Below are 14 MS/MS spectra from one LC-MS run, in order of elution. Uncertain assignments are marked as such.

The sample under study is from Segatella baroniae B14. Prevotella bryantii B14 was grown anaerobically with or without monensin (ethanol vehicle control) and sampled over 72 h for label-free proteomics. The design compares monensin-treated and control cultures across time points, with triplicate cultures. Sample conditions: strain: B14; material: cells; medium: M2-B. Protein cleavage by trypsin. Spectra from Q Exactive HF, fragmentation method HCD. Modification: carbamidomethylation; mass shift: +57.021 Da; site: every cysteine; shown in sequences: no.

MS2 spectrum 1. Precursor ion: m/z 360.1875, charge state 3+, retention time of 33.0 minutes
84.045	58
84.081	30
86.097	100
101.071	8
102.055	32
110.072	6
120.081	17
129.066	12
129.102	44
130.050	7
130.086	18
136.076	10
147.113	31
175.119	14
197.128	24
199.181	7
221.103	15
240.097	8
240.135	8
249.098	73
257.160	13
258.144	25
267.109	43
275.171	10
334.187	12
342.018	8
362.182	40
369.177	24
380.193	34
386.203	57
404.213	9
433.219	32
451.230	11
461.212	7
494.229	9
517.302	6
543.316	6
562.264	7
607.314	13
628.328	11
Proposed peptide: EHIAE[Dehydrated]LEQK
Confidence in the match: 80%
Also possible: EHIAELE[Dehydrated]QK (10%)
The fragments leave the site open.
Precursor neutral mass: 1077.541 Da
Fragment assignments for the first candidate: 86.097 (imm. L/I), 249.098 (b2-H2O), 84.045 (imm. E-H2O), 386.203 (y3-H2O), 129.102 (y1-H2O), 267.109 (b2), 362.182 (b3-H2O), 380.193 (b3), 102.055 (a1), 433.219 (b4-H2O), 147.113 (y1), 84.081 (imm. K-NH3), 258.144 (y2-NH3), 130.086 (y1-NH3), 257.160 (y2-H2O), 628.328 (y5), 451.230 (b4), 275.171 (y2), 404.213 (y3), 101.071 (imm. Q), 562.264 (b5), 110.072 (imm. H), 517.302 (y4)

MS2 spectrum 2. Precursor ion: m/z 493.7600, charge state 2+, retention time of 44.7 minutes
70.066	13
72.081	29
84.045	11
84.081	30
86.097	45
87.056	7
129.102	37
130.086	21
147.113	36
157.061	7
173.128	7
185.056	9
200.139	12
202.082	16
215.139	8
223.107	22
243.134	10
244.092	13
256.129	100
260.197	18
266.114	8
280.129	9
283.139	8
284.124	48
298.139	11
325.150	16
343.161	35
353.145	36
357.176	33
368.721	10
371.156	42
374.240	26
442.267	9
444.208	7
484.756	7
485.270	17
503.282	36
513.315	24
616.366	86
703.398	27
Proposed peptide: SN[Ammonia-loss]VSLENIK
Confidence in the match: 35%
Also possible: another sequence or form (65%)
Precursor neutral mass: 985.505 Da
Fragment assignments: 256.129 (a3), 616.366 (y5), 284.124 (b3), 86.097 (imm. L/I), 371.156 (b4), 129.102 (y1-H2O), 147.113 (y1), 503.282 (y4), 353.145 (b4-H2O), 343.161 (a4), 357.176 (internal LEN), 84.081 (imm. K-NH3), 72.081 (imm. V), 703.398 (y6), 374.240 (y3), 130.086 (y1-NH3), 260.197 (y2), 485.270 (y4-H2O), 244.092 (internal EN), 84.045 (imm. E-H2O), 243.134 (internal LE), 185.056 (b2), 215.139 (internal LE-CO), 266.114 (b3-H2O), 444.208 (internal SLEN), 87.056 (imm. N), 484.756 (prec-H2O++), 157.061 (a2)

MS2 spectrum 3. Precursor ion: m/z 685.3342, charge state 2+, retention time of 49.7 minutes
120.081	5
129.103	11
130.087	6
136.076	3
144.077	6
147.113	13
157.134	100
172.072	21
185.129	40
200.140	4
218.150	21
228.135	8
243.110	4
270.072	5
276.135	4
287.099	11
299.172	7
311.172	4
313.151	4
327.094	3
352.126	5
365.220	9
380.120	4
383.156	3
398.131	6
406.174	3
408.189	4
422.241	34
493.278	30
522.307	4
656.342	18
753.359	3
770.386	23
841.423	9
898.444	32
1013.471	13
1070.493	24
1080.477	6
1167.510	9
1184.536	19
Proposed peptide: ALNGDGANYAGFAK at M+1
Confidence in the match: 99%
Also possible: none
Explained intensity: 91%
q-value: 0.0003
Precursor neutral mass: 1368.654 Da (M+1 peak)
Order not fixed by the main ion series: A1-L2
Fragment assignments: 157.134 (a2), 185.129 (b2), 422.241 (y4), 898.444 (y9), 493.278 (y5), 1070.493 (y11), 770.386 (y7), 172.072 (internal NG), 218.150 (y2), 1184.536 (y12), 656.342 (y6), 147.113 (y1), 1013.471 (y10), 287.099 (internal NGD), 129.103 (y1-H2O), 365.220 (y3), 841.423 (y8), 1167.510 (y12-NH3), 228.135 (internal LN), 299.172 (b3), 130.087 (y1-NH3), 144.077 (internal NG-CO), 120.081 (imm. F), 200.140 (y2-H2O), 243.110 (internal GAN), 276.135 (internal AGF), 136.076 (imm. Y), 753.359 (y7-NH3), 406.174 (internal GANY)

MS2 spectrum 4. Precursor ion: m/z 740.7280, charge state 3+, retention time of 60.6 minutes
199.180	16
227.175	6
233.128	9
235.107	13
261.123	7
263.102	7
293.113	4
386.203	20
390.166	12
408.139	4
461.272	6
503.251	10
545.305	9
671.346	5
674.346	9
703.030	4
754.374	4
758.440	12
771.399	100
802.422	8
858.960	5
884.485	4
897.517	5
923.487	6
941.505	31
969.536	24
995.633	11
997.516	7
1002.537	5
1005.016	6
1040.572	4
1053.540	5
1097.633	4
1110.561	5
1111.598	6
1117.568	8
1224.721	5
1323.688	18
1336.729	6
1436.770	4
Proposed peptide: IPYEIYDEVKPNPTVTNVK at M+1
Confidence in the match: 99%
Also possible: none
Explained intensity: 26%
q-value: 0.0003
Precursor neutral mass: 2219.162 Da (M+1 peak)
Order not fixed by the main ion series: Y6-V9, P13-V15, T16-K19
Fragment assignments: 969.536 (y9), 390.166 (internal PYE), 758.440 (y7), 503.251 (b4), 674.346 (b11++), 802.422 (y14++), 923.487 (y16++), 461.272 (y4), 1005.016 (y17++), 858.960 (y15++), 1053.540 (y18++), 1097.633 (y10), 408.139 (internal YDE)

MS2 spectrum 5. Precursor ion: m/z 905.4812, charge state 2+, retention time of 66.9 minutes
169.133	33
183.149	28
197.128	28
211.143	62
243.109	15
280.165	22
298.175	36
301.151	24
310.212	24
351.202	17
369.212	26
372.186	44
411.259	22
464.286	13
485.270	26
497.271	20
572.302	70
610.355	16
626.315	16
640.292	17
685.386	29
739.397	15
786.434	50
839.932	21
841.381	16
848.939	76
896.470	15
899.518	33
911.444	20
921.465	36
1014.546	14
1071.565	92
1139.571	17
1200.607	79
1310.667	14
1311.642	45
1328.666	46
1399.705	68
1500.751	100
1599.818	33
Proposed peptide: IPVTAQEGDITLSLAN[Ammonia-loss]GK
Confidence in the match: 75%
Also possible: another sequence or form (25%)
Precursor neutral mass: 1808.948 Da
Fragment assignments: 1500.751 (y15), 1071.565 (y11), 1200.607 (y12), 848.939 (y17++), 572.302 (y6), 1399.705 (y14), 211.143 (b2), 786.434 (y8), 1328.666 (y13), 1311.642 (y13-NH3), 372.186 (y4), 298.175 (internal PVT), 1599.818 (y16), 169.133 (internal PV-CO), 899.518 (y9), 685.386 (y7), 183.149 (a2), 197.128 (internal PV), 369.212 (internal PVTA), 485.270 (y5), 310.212 (b3), 301.151 (y3), 280.165 (internal PVT-H2O), 411.259 (b4), 839.932 (y17-H2O++), 497.271 (internal PVTAQ), 911.444 (b9), 610.355 (b6), 626.315 (internal PVTAQE), 896.470 (prec-H2O++), 739.397 (b7), 1014.546 (y10), 1310.667 (y13-H2O), 464.286 (b5-H2O)

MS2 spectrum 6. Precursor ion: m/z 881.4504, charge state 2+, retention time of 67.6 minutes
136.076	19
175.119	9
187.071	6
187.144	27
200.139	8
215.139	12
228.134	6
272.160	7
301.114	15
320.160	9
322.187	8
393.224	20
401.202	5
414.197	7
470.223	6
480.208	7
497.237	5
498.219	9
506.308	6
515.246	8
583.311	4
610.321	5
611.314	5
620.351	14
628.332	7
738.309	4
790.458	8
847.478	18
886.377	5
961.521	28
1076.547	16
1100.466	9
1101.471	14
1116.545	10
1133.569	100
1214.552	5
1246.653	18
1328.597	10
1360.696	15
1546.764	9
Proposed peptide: TLGENIGDNGGINIAFR at M+1
Confidence in the match: 99%
Also possible: none
Explained intensity: 81%
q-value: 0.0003
Precursor neutral mass: 1760.886 Da (M+1 peak)
Order not fixed by the main ion series: T1-L2, G11-I12
Fragment assignments: 1133.569 (y11), 961.521 (y9), 187.144 (a2), 393.224 (y3), 1246.653 (y12), 847.478 (y8), 1076.547 (y10), 301.114 (internal GEN), 1360.696 (y13), 620.351 (y5), 215.139 (b2), 1116.545 (y11-NH3), 498.219 (b5-NH3), 1546.764 (y15), 175.119 (y1), 322.187 (y2), 790.458 (y7), 200.139 (internal NI-CO), 515.246 (b5), 628.332 (b6), 272.160 (b3), 414.197 (internal LGEN), 187.071 (internal GE), 506.308 (y4), 228.134 (internal NI), 497.237 (b5-H2O), 610.321 (b6-H2O), 401.202 (b4)

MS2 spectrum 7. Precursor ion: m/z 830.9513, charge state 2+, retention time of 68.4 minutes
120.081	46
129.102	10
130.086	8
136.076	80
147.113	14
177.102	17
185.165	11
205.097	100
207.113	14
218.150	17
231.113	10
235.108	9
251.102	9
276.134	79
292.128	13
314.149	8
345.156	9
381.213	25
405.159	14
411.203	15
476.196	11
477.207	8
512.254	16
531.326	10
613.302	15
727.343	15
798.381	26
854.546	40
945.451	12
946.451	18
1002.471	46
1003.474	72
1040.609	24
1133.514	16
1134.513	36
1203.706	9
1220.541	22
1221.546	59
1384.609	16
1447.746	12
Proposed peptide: IVDEYGEPLIGVTVR at M+1
Confidence in the match: 70%
Also possible: another sequence or form (30%)
Precursor neutral mass: 1659.888 Da (M+1 peak)
Fragment assignments: 136.076 (imm. Y), 854.546 (y8), 1040.609 (y10), 1447.746 (y13), 185.165 (a2), 531.326 (y5)

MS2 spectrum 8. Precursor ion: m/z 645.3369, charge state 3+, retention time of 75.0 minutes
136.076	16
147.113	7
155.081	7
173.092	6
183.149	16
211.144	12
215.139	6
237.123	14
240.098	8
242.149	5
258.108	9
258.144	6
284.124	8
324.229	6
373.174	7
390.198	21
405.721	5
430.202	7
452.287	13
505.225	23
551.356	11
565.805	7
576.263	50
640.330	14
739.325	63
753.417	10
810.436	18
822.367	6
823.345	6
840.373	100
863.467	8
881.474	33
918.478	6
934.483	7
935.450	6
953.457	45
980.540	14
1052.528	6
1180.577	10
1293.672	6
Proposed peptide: ATEQPIIGAVITYADNEK at M+1
Confidence in the match: 99%
Also possible: none
Explained intensity: 93%
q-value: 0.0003
Precursor neutral mass: 1932.989 Da (M+1 peak)
Order not fixed by the main ion series: A1-T2, E3-I6, N16-E17
Fragment assignments: 840.373 (y7), 739.325 (y6), 576.263 (y5), 953.457 (y8), 881.474 (b9), 505.225 (y4), 390.198 (y3), 810.436 (b8), 183.149 (internal PI-CO), 136.076 (imm. Y), 980.540 (b10), 640.330 (b6), 452.287 (internal QPII), 211.144 (internal PI), 551.356 (internal PIIGAV), 753.417 (b7), 1180.577 (y11), 258.108 (internal EQ), 240.098 (internal EQ-H2O), 284.124 (b3-H2O), 863.467 (b9-H2O), 147.113 (y1), 155.081 (b2-H2O), 373.174 (y3-NH3), 935.450 (y8-H2O), 823.345 (y7-NH3), 1052.528 (y9), 822.367 (y7-H2O), 258.144 (y2-H2O), 1293.672 (y12), 324.229 (internal PII), 173.092 (b2), 215.139 (internal IT), 242.149 (internal IGA)

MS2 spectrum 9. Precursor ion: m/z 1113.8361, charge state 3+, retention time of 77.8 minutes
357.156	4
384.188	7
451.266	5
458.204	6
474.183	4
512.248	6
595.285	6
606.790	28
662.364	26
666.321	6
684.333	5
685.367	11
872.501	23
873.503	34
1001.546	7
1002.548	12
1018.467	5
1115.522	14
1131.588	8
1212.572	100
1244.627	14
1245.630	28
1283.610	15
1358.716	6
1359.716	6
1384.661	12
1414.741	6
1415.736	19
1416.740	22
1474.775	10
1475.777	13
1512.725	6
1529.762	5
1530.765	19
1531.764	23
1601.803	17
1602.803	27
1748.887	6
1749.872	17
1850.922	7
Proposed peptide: GSDDVYEDLTFAEPSAQQTAPPSMDAYLYR at M+2
Confidence in the match: 90%
Also possible: none
Explained intensity: 36%
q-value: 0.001
Precursor neutral mass: 3338.486 Da (M+2 peak)
Order not fixed by the main ion series: G1-V5, Y6-Q17, S23-D25, A26-Y27, L28-R30
Fragment assignments: 1212.572 (y10), 606.790 (y10++), 1283.610 (y11), 1115.522 (y9), 1384.661 (y12), 685.367 (y5), 384.188 (internal PSAQ), 1512.725 (y13), 512.248 (internal PSAQQ), 1018.467 (y8), 451.266 (y3), 474.183 (b5)

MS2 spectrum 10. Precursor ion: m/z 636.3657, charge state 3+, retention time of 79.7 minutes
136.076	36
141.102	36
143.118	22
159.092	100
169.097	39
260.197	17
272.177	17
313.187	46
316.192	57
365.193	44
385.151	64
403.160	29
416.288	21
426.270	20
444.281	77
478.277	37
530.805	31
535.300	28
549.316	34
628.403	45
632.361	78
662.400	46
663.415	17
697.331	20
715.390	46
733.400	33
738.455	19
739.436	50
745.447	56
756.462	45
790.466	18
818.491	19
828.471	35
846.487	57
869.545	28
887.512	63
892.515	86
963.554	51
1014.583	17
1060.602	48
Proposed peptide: NIHLGPTLPAFISEGVLK at M+1
Confidence in the match: 99%
Also possible: none
Explained intensity: 47%
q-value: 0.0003
Precursor neutral mass: 1906.075 Da (M+1 peak)
Order not fixed by the main ion series: N1-H3, P6-T7, I12-E14, G15-V16, L17-K18
Fragment assignments: 892.515 (y8), 887.512 (y17-H2O++), 846.487 (b8), 745.447 (y7), 963.554 (y9), 1060.602 (y10), 715.390 (b7-H2O), 365.193 (b3), 169.097 (internal PA), 478.277 (b4), 141.102 (internal PA-CO), 828.471 (b8-H2O), 733.400 (b7), 530.805 (y10++), 535.300 (b5), 416.288 (y4), 818.491 (a8), 260.197 (y2), 1014.583 (b10)

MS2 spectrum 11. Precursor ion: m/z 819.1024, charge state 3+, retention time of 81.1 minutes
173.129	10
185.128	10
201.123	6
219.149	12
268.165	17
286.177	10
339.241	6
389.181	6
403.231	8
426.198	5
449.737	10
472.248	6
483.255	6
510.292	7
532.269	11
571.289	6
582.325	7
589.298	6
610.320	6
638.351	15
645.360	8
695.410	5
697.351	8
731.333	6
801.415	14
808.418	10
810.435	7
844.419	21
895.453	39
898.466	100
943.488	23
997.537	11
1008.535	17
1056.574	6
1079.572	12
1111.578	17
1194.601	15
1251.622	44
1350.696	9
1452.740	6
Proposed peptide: FVDPNTGIVLSSLNVPYGASLYK at M+1
Confidence in the match: 90%
Also possible: none
Explained intensity: 53%
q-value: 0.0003
Precursor neutral mass: 2454.285 Da (M+1 peak)
Order not fixed by the main ion series: F1-G7, S11-L13, G18-A19, S20-K23
Fragment assignments: 898.466 (y8), 943.488 (b9), 844.419 (b8), 1111.578 (y10), 638.351 (y6), 801.415 (y7), 219.149 (a2), 997.537 (y9), 173.129 (internal LS-CO), 449.737 (y8++), 582.325 (internal PNTGIV), 510.292 (y4), 731.333 (b7), 1056.574 (b10), 589.298 (internal PYGASL), 201.123 (internal LS), 389.181 (internal PYGA), 483.255 (internal PNTGI), 426.198 (internal VDPN)

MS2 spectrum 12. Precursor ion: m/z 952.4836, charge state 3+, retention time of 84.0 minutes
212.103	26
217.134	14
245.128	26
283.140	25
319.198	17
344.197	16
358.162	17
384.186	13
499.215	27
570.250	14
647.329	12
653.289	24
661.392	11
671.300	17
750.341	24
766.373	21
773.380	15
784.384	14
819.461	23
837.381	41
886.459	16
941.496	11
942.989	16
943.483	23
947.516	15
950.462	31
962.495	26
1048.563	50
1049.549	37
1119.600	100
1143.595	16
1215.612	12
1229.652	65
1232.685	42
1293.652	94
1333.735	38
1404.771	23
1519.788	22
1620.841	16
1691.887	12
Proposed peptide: LDELAQTAVFTSQGVPFVLSGEEM[Oxidation]LR at M+2
Confidence in the match: 90%
Also possible: none
Explained intensity: 32%
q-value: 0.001
Precursor neutral mass: 2854.429 Da (M+2 peak)
Order not fixed by the main ion series: L1-E3, L4-V9, F10-V15, P16-V18, G21-R26
Fragment assignments: 1293.652 (y11), 1229.652 (y11-CH4SO), 837.381 (y7), 950.462 (y8), 750.341 (y6), 358.162 (b3), 344.197 (internal VPF), 886.459 (y8-CH4SO), 773.380 (y7-CH4SO), 647.329 (y11++), 941.496 (b9)

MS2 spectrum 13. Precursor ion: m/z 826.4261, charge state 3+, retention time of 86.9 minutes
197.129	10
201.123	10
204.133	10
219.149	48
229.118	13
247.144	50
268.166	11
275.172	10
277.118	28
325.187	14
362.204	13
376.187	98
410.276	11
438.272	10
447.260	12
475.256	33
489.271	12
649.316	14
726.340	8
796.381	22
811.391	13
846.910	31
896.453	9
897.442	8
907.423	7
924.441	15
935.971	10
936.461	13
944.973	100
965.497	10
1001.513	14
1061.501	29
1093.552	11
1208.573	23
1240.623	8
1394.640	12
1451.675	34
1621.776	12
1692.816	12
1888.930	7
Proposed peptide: VFEVIPVAGLGWFHQFGTESAGK at M+1
Confidence in the match: 99%
Also possible: none
Explained intensity: 94%
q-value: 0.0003
Precursor neutral mass: 2476.256 Da (M+1 peak)
Order not fixed by the main ion series: V1-F2, G9-L10, G17-E19, G22-K23
Fragment assignments: 944.973 (y18++), 376.187 (b3), 247.144 (b2), 219.149 (a2), 1451.675 (y13), 475.256 (b4), 846.910 (y16++), 1061.501 (y10), 277.118 (internal FE), 1208.573 (y11), 796.381 (y8), 924.441 (y9), 325.187 (internal PVAG), 649.316 (y7), 1001.513 (y19++), 362.204 (y4), 811.391 (y15++), 936.461 (y18-NH3++), 229.118 (internal EV), 489.271 (internal FEVI), 1394.640 (y12), 1692.816 (y16), 447.260 (a4), 1621.776 (y15), 268.166 (internal PVA), 275.172 (y3), 197.129 (internal PV), 935.971 (y18-H2O++), 201.123 (internal EV-CO), 438.272 (internal PVAGL), 204.133 (y2), 896.453 (y17++), 726.340 (y13++), 907.423 (y9-NH3), 1888.930 (y18)

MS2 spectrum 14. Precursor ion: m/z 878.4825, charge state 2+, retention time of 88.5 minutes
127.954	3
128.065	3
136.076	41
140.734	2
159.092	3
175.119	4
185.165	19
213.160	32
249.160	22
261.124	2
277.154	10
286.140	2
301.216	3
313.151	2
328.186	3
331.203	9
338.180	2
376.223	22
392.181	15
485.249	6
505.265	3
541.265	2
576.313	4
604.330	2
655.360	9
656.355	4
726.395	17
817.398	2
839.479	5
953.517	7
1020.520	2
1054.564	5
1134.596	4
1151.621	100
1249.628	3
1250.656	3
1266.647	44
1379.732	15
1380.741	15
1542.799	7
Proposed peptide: VLYIDPTNIAGLFYR at M+1
Confidence in the match: 99%
Also possible: none
Explained intensity: 91%
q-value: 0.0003
Precursor neutral mass: 1754.950 Da (M+1 peak)
Order not fixed by the main ion series: V1-L2, G11-L12
Fragment assignments: 1151.621 (y10), 1266.647 (y11), 136.076 (imm. Y), 213.160 (b2), 376.223 (b3), 249.160 (internal LY-CO), 185.165 (a2), 726.395 (y6), 392.181 (internal YID), 1380.741 (y12 isotope), 1379.732 (y12), 277.154 (internal LY), 655.360 (y5), 1542.799 (y13), 953.517 (y8), 485.249 (y3), 1054.564 (y9), 839.479 (y7), 576.313 (y10++), 175.119 (y1), 1134.596 (y10-NH3), 1249.628 (y11-NH3), 505.265 (internal LYID), 313.151 (internal PTN), 338.180 (y2), 604.330 (b5)